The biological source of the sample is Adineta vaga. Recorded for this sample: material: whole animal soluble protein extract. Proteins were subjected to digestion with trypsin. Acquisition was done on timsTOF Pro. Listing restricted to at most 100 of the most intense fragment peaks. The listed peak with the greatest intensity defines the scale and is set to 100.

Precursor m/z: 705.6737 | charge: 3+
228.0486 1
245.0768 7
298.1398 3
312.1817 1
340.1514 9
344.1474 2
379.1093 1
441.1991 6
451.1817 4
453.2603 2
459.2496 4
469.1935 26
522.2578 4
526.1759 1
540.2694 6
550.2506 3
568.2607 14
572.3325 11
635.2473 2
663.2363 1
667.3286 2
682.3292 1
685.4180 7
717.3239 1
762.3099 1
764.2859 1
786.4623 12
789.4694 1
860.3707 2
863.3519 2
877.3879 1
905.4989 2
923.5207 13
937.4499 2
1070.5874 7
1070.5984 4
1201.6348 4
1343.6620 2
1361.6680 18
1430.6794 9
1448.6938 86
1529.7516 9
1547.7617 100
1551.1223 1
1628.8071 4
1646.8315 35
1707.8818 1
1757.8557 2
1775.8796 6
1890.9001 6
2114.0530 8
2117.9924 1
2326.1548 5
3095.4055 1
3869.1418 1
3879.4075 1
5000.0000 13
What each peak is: 312.18 [y(2)], 459.25 [y(3)], 572.33 [y(4)], 685.42 [y(5)], 786.46 [y(6)], 923.52 [y(7)], 1070.59 [y(8)], 1201.63 [y(9)], 1361.67 [y(10)], 1448.69 [y(11)], 1547.76 [y(12)], 1646.83 [y(13)], 1775.88 [y(14)], 1890.90 [y(15)], 340.15 [b(3)], 469.19 [b(4)], 568.26 [b(5)], 667.33 [b(6)], 905.50 [y(7)-H2O], 453.26 [y(7)-H2O^2+], 1343.66 [y(10)-H2O], 1430.68 [y(11)-H2O], 1529.75 [y(12)-H2O], 1628.81 [y(13)-H2O], 1757.86 [y(14)-H2O], 937.45 [y(15)-NH3^2+], 451.18 [b(4)-H2O], 550.25 [b(5)-H2O], 441.20 [a(4)], 540.27 [a(5)], 245.08 [int. DE], 344.15 [int. DEV], 379.11 [int. SC[Carbamidomethyl]M], 526.18 [int. SC[Carbamidomethyl]MF]
Candidates, best first:
  [Gln->pyro-Glu]-QIDEVVSC[Carbamidomethyl]MFHTILFHR, probability 99%
Modifications: cyclisation to pyroglutamate on the N-terminus and carbamidomethylation on C8
Formula: C95H143N25O26S2
Monoisotopic mass: 2114.0078 Da
Explained intensity: 87%
Bonds covered: 14 of 16
Measured neutral mass: 2113.999 Da
Residues whose order the peaks leave open: Q1-I2, H16-R17